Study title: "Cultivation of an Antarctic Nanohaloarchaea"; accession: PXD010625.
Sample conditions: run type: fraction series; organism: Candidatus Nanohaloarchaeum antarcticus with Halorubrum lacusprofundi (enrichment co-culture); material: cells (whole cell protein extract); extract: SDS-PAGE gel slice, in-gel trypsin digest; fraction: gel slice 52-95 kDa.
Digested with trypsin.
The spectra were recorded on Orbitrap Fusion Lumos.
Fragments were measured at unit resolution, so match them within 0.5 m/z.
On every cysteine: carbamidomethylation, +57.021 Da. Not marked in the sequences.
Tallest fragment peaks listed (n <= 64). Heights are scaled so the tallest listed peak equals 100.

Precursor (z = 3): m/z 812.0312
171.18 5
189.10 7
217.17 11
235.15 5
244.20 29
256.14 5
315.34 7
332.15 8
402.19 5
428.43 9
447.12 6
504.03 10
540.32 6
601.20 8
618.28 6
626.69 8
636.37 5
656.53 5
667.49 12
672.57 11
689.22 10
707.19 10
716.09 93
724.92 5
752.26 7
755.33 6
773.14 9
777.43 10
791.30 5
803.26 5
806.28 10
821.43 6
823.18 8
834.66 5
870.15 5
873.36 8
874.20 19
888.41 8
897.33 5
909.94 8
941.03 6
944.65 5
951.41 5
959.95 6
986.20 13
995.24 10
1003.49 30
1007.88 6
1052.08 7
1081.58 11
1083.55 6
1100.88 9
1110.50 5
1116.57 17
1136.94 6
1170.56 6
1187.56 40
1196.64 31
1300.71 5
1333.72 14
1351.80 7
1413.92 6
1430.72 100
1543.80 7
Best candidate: TDDDGNATTIPHDNGGYFDLAPK
Match confidence: high
Modifications: none
Formula: C104H152N28O40
Calculated mass: 2433.0721 Da
Precursor mass error: -0.1 ppm
Bond coverage: 15 of 22
Assignments: y2 244.20, y3 315.34, y4 428.43, y10 1081.58, y11 1196.64, y12 1333.72, y12 2+ 667.49, y13 1430.72, y13 2+ 716.09, y14 1543.80, y15 2+ 823.18, b2 217.17, b3 332.15, b4 447.12, b6 618.28, b7 689.22, b16 2+ 791.30, b6-NH3 601.20, b11-H2O 1083.55, a2 189.10, y21-H2O 2+ or y21-NH3 2+ 1100.88, prec-H2O 3+ 806.28